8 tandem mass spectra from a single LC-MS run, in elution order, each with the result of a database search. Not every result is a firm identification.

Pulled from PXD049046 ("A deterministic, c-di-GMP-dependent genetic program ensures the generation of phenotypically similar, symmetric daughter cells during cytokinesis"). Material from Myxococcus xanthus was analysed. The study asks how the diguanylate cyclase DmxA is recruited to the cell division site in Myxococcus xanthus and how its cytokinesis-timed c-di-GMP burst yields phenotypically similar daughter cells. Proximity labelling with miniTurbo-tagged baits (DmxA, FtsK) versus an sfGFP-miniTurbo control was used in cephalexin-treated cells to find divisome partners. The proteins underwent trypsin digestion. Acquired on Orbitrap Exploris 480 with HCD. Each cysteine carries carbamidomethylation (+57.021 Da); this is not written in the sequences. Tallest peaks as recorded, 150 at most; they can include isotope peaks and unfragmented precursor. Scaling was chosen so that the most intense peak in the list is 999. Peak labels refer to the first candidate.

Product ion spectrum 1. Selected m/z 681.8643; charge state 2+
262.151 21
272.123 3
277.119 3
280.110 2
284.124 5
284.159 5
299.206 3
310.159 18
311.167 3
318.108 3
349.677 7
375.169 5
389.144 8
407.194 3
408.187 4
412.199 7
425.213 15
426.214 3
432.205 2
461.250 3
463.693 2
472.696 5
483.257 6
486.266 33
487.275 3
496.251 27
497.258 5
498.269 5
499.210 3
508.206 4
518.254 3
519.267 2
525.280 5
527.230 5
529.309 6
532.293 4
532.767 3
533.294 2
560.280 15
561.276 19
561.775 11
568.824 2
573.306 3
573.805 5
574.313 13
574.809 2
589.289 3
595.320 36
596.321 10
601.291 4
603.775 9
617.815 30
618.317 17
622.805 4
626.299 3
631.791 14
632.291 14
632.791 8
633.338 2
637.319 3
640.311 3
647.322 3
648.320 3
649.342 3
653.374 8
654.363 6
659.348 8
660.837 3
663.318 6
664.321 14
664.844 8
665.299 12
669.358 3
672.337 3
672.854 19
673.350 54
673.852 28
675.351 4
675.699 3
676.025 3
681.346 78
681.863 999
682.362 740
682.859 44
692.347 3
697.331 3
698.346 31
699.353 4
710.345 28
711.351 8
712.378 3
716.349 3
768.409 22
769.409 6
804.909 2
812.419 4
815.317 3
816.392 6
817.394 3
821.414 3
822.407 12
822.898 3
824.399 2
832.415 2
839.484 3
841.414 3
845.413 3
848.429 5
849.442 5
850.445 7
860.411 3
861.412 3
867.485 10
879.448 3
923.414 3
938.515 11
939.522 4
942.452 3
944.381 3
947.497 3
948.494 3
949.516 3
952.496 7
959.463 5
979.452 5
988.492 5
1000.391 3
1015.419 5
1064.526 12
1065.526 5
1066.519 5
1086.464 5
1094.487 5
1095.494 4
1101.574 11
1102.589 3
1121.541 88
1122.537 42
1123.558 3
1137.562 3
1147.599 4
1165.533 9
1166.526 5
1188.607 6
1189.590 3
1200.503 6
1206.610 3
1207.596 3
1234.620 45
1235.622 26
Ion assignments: 262.151 (y2), 425.213 (y3), 496.251 (y4), 595.320 (y5), 710.345 (y6), 1064.526 (y7), 532.767 (y7²⁺), 1121.541 (y8), 561.276 (y8²⁺), 1234.620 (y9), 617.815 (y9²⁺), 299.206 (b3), 653.374 (b4), 768.409 (b5), 867.485 (b6), 938.515 (b7), 1101.574 (b8), 1188.607 (b9), 408.187 (y3-NH3), 692.347 (y6-H2O), 850.445 (b6-NH3), 461.250 (b7-NH3²⁺), 839.484 (a6), 672.854 (p-H2O²⁺), 673.350 (p-NH3²⁺), 681.863 (p²⁺), 412.199 (int GK(+226.08)), 527.230 (int GK(+226.08)D), 626.299 (int GK(+226.08)DV), 640.311 (int LGK(+226.08)D), 426.214 (y3+i), 497.258 (y4+i), 561.775 (y8²⁺+i), 596.321 (y5+i), 618.317 (y9²⁺+i), 673.852 (p-NH3²⁺+i), 682.362 (p²⁺+i), 682.859 (p²⁺+2i), 711.351 (y6+i), 769.409 (b5+i), 939.522 (b7+i), 1065.526 (y7+i), 1122.537 (y8+i), 1235.622 (y9+i)
Best match: KLGK(+226.08)DVAYSR (probable)

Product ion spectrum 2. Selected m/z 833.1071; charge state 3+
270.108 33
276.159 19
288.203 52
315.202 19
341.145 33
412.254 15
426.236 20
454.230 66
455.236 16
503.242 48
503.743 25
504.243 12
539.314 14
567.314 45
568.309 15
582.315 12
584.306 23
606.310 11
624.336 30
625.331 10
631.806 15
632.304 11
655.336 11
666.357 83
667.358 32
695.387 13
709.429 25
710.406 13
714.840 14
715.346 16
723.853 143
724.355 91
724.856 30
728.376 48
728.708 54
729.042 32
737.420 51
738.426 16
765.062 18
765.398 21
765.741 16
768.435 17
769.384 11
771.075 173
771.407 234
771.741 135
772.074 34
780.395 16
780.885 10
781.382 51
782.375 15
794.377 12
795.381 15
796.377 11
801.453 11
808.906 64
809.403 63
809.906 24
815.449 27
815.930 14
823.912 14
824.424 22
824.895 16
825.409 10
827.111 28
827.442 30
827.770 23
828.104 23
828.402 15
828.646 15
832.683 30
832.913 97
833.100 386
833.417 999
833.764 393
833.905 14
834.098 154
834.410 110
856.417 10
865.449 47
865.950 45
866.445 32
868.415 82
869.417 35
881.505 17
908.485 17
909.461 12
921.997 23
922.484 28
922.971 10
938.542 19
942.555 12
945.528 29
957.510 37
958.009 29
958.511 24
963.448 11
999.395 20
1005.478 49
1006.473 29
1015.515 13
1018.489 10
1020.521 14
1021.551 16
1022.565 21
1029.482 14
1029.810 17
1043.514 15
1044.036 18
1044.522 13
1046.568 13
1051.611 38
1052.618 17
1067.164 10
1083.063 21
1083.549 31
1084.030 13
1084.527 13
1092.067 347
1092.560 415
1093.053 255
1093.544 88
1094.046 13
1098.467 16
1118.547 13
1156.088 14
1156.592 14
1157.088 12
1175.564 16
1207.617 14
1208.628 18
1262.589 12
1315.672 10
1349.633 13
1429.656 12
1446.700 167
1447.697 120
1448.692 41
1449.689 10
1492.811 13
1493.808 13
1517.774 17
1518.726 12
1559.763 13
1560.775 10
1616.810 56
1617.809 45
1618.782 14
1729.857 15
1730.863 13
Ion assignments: 666.357 (y6), 781.382 (y7), 868.415 (y8), 1005.478 (y9), 503.242 (y9²⁺), 1118.547 (y10), 1175.564 (y11), 1262.589 (y12), 631.806 (y12²⁺), 1349.633 (y13), 1446.700 (y14), 723.853 (y14²⁺), 1559.763 (y15), 780.395 (y15²⁺), 1616.810 (y16), 808.906 (y16²⁺), 1729.857 (y17), 865.449 (y17²⁺), 921.997 (y18²⁺), 957.510 (y19²⁺), 1043.514 (y21²⁺), 1092.067 (y22²⁺), 728.376 (y22³⁺), 1156.088 (y23²⁺), 771.075 (y23³⁺), 315.202 (b3), 412.254 (b4), 584.306 (b6), 655.336 (b7), 768.435 (b8), 881.505 (b9), 938.542 (b10), 1051.611 (b11), 1492.811 (b16), 815.449 (b17²⁺), 1429.656 (y14-NH3), 714.840 (y14-H2O²⁺), 715.346 (y14-NH3²⁺), 1083.063 (y22-H2O²⁺), 1083.549 (y22-NH3²⁺), 827.111 (p-H2O³⁺), 833.100 (p³⁺), 270.108 (int PGD), 341.145 (int PGDA), 454.230 (int PGDAL), 567.314 (int PGDALI), 455.236 (int PGDAL+i), 503.743 (y9²⁺+i), 504.243 (y9²⁺+2i), 632.304 (y12²⁺+i), 667.358 (y6+i), 724.355 (y14²⁺+i), 724.856 (y14²⁺+2i), 728.708 (y22³⁺+i), 729.042 (y22³⁺+2i), 771.407 (y23³⁺+i), 771.741 (y23³⁺+2i), 772.074 (y23³⁺+3i), 809.403 (y16²⁺+i), 809.906 (y16²⁺+2i), 827.442 (p-H2O³⁺+i), 827.770 (p-H2O³⁺+2i), 828.104 (p-H2O³⁺+3i), 865.950 (y17²⁺+i), 866.445 (y17²⁺+2i), 869.417 (y8+i), 958.009 (y19²⁺+i), 958.511 (y19²⁺+2i), 1006.473 (y9+i), 1052.618 (b11+i), 1092.560 (y22²⁺+i), 1093.053 (y22²⁺+2i), 1156.592 (y23²⁺+i), 1157.088 (y23²⁺+2i), 1447.697 (y14+i), 1448.692 (y14+2i), 1449.689 (y14+3i), 1493.808 (b16+i), 1560.775 (y15+i), 1617.809 (y16+i), 1730.863 (y17+i)
Best match: SVKPGDALIGLPSSGLHSN(+0.98)GYSLAR (confident)

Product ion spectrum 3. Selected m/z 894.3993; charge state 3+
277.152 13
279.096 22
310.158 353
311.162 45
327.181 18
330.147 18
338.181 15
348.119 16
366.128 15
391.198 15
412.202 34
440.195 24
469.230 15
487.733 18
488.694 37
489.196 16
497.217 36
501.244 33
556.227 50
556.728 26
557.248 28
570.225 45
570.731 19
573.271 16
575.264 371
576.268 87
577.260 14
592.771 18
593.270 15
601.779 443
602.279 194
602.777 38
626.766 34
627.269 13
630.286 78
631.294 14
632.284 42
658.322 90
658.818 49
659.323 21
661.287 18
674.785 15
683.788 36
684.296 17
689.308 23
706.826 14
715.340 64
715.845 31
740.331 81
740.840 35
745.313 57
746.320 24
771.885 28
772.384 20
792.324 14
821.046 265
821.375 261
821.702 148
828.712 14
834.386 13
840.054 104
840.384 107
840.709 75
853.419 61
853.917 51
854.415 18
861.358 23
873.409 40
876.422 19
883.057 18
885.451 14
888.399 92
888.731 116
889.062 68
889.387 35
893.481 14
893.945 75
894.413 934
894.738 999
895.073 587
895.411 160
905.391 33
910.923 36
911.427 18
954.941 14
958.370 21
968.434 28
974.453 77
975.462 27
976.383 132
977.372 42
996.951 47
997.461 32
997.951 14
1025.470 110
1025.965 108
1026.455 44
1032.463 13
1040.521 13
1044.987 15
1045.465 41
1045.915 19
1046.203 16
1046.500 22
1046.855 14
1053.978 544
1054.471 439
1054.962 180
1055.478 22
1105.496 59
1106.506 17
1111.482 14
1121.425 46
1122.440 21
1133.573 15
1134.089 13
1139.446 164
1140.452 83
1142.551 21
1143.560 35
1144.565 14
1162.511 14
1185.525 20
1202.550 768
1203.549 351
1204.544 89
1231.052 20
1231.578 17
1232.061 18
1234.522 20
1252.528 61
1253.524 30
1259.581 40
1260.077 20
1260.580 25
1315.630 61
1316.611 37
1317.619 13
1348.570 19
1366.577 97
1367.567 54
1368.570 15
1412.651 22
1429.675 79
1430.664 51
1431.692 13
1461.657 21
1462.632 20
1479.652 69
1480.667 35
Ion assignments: -
Best match: not identified

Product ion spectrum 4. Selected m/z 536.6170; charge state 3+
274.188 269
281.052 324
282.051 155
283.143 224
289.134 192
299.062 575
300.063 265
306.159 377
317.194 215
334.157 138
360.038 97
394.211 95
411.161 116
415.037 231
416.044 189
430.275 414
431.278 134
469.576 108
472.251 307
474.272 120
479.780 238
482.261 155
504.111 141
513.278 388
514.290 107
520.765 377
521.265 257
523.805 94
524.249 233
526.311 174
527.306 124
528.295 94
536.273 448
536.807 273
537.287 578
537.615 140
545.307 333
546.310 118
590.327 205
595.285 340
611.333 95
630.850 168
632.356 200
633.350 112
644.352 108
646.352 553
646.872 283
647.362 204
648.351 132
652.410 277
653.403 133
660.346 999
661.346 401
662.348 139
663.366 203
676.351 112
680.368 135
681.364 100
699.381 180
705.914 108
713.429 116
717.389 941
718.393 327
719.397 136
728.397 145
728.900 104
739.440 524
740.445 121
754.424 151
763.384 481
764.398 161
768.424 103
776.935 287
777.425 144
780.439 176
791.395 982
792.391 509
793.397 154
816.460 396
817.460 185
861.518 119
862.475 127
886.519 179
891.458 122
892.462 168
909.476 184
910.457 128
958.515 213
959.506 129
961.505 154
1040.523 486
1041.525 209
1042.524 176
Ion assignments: 317.194 (y3), 430.275 (y4), 545.307 (y5), 646.352 (y6), 717.389 (y7), 816.460 (y8), 513.278 (b5), 660.346 (b6), 791.395 (b7), 961.505 (b9), 699.381 (y7-H2O), 472.251 (b9-H2O²⁺), 632.356 (a6), 431.278 (y4+i), 546.310 (y5+i), 647.362 (y6+i), 661.346 (b6+i), 662.348 (b6+2i), 718.393 (y7+i), 719.397 (y7+2i), 792.391 (b7+i), 793.397 (b7+2i), 817.460 (y8+i)
Best match: RGEVAFMVATDIAAR with an M+1 precursor (confident)

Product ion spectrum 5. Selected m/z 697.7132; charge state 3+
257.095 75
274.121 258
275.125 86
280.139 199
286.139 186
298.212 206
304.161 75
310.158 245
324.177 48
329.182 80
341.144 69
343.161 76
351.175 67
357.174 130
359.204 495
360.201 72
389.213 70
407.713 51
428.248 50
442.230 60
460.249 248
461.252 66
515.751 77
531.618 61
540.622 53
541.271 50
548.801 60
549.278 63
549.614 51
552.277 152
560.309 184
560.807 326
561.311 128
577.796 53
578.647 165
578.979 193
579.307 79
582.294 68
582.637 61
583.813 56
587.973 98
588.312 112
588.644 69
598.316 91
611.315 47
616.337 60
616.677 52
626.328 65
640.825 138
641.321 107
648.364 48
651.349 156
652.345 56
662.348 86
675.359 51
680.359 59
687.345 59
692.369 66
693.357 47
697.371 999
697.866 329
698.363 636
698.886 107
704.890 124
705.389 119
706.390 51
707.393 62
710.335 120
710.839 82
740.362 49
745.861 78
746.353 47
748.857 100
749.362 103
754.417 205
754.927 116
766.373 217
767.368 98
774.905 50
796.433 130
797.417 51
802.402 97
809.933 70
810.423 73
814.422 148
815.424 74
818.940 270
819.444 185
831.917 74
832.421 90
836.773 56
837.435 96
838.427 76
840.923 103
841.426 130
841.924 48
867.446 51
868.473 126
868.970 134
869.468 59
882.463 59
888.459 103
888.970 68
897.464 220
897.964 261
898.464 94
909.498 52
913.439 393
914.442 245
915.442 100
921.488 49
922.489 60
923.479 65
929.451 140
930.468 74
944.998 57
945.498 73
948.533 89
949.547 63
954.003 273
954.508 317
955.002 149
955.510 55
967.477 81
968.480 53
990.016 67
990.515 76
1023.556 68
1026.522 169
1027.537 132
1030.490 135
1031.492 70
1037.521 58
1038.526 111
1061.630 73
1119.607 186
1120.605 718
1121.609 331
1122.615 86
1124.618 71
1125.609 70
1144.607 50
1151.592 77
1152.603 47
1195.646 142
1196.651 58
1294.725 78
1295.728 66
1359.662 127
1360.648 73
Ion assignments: 359.204 (y3), 460.249 (y4), 814.422 (y5), 407.713 (y5²⁺), 929.451 (y6), 1030.490 (y7), 515.751 (y7²⁺), 1359.662 (y10), 748.857 (y11²⁺), 840.923 (y13²⁺), 897.464 (y14²⁺), 954.003 (y15²⁺), 298.212 (b3), 948.533 (b9), 1061.630 (b10), 831.917 (y13-H2O²⁺), 832.421 (y13-NH3²⁺), 888.459 (y14-H2O²⁺), 944.998 (y15-H2O²⁺), 945.498 (y15-NH3²⁺), 286.139 (int TPS), 461.252 (y4+i), 749.362 (y11²⁺+i), 815.424 (y5+i), 841.426 (y13²⁺+i), 841.924 (y13²⁺+2i), 897.964 (y14²⁺+i), 898.464 (y14²⁺+2i), 954.508 (y15²⁺+i), 955.002 (y15²⁺+2i), 955.510 (y15²⁺+3i), 1031.492 (y7+i)
Best match: ALLLALHSELTDK(+226.08)TPSR (probable)

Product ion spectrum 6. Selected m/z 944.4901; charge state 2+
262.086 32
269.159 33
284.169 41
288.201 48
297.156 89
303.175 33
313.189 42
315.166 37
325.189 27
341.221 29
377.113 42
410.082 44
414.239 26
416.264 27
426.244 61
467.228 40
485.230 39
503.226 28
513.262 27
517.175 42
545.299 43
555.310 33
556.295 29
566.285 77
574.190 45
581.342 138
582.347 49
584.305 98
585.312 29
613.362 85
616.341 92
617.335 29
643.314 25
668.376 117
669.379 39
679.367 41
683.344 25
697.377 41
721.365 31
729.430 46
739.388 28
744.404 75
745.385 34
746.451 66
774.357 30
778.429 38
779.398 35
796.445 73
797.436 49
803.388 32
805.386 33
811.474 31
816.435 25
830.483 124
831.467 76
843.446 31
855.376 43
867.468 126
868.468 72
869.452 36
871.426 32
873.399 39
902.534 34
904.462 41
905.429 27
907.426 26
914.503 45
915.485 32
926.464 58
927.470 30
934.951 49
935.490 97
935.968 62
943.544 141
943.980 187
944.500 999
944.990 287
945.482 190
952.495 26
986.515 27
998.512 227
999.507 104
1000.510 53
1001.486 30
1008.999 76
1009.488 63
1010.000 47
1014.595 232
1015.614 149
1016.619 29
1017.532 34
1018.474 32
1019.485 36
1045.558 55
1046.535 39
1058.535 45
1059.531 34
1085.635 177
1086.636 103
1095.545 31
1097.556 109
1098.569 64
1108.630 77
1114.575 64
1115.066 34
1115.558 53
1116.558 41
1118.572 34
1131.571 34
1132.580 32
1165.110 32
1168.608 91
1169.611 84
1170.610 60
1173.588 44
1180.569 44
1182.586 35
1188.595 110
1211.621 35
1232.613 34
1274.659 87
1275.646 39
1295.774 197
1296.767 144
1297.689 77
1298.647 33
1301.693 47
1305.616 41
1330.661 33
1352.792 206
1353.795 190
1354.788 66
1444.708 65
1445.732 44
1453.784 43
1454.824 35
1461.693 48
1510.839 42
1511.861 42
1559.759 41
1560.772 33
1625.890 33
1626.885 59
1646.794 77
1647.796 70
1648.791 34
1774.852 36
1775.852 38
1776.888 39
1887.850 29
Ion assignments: 303.175 (y2), 416.264 (y3), 545.299 (y4), 616.341 (y5), 729.430 (y6), 830.483 (y7), 1014.595 (y9), 1085.635 (y10), 1295.774 (y12), 1352.792 (y13), 1625.890 (y16), 262.086 (b2), 377.113 (b3), 668.376 (y13-NH3²⁺), 517.175 (b5-H2O), 574.190 (b6-H2O), 855.376 (b9-H2O), 1086.636 (y10+i), 1296.767 (y12+i), 1353.795 (y13+i), 1354.788 (y13+2i), 1626.885 (y16+i)
Best match: CTDGTGPLAALTLAELQR with an M+1 precursor (confident)

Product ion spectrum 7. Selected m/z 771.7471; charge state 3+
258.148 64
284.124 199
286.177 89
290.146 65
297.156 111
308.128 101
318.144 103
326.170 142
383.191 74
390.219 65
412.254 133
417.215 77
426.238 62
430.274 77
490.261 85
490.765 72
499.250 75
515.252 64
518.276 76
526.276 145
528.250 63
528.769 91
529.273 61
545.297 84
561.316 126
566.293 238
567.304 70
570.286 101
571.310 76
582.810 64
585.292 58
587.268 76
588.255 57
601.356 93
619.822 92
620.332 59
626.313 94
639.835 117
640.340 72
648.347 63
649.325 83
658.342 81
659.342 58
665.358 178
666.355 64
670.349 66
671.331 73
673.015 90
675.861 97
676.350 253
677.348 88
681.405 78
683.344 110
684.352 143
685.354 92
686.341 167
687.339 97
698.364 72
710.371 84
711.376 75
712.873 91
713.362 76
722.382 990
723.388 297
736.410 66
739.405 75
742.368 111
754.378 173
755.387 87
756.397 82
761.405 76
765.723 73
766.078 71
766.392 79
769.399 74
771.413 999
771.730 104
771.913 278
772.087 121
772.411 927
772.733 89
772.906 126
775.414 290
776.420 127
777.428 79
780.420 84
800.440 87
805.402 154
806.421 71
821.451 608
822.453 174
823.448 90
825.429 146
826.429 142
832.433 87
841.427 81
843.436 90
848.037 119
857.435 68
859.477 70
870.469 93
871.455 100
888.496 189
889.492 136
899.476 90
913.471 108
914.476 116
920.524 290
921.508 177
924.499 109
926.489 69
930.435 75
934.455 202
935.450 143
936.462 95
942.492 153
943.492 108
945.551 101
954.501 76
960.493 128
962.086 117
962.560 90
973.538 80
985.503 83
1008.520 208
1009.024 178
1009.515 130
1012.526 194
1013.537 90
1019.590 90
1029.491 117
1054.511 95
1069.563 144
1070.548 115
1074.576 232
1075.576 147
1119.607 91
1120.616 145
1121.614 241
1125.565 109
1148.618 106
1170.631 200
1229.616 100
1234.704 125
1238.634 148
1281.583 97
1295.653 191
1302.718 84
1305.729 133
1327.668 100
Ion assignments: 430.274 (y4), 545.297 (y5), 676.350 (y6), 775.414 (y7), 888.496 (y8), 1074.576 (y9), 681.405 (b7), 841.427 (b8), 942.492 (b9), 1238.634 (b12), 619.822 (b12²⁺), 712.873 (b13²⁺), 769.399 (b14²⁺), 1069.563 (b20²⁺), 658.342 (y6-H2O), 870.469 (y8-H2O), 871.455 (y8-NH3), 857.435 (y15-NH3²⁺), 765.723 (p-NH3³⁺), 659.342 (y6-H2O+i), 677.348 (y6+i), 776.420 (y7+i), 777.428 (y7+2i), 889.492 (y8+i), 943.492 (b9+i), 1075.576 (y9+i)
Best match: TRLPGGVCTPAQWLVMDALAR with an M+1 precursor (probable)

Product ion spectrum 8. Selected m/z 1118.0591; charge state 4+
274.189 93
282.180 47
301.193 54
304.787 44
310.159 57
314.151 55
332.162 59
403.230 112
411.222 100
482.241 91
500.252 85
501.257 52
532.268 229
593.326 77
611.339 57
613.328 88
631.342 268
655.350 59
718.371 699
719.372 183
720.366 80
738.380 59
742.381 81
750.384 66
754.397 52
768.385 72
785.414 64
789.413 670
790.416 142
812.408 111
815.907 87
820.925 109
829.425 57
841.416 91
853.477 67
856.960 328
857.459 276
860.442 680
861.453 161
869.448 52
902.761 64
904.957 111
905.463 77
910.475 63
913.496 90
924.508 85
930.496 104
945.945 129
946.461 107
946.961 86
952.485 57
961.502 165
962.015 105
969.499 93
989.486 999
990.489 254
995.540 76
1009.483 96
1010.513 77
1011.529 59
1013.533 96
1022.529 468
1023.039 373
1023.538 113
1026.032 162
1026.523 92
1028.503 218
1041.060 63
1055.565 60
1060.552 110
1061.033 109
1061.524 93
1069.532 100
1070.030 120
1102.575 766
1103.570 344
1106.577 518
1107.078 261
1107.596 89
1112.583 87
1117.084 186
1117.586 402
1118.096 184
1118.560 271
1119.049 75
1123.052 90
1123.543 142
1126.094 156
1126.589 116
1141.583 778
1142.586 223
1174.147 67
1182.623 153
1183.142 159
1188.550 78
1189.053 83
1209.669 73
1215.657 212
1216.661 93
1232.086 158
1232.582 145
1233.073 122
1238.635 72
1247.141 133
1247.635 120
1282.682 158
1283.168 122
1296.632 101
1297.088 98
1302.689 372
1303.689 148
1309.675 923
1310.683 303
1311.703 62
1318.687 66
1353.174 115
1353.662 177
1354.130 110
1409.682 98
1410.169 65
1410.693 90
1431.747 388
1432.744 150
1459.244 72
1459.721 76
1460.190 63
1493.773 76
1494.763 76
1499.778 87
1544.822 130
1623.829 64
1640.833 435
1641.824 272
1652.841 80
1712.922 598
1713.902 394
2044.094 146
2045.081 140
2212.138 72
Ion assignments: 1499.778 (y14), 750.384 (y14²⁺), 815.907 (y15²⁺), 945.945 (y17²⁺), 1123.052 (y18²⁺), 1188.550 (y19²⁺), 1232.086 (y20²⁺), 1409.682 (y23²⁺), 754.397 (b7), 1189.053 (y19²⁺+i), 1232.582 (y20²⁺+i), 1233.073 (y20²⁺+2i)
Best match: IEVQVGQQVNAGDTLVILESMK(+226.08)MEMPVEAEDGGTVKEIR (unlikely)